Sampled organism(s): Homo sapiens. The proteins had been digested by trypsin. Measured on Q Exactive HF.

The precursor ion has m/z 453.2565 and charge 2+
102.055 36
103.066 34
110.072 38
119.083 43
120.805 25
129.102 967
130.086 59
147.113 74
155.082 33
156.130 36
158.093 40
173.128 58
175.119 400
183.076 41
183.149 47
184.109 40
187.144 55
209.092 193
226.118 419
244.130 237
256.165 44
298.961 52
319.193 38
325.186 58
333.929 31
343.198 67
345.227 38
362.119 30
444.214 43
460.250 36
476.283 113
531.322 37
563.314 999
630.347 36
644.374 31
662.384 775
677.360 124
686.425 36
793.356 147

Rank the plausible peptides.
DKVSTTVR (0.98)

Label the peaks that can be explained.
{"158.093": "y1-NH3", "175.119": "y1", "226.118": "b2-H2O", "244.130": "b2", "325.186": "b3-H2O", "343.198": "b3", "476.283": "y4", "563.314": "y5", "644.374": "y6-H2O", "662.384": "y6"}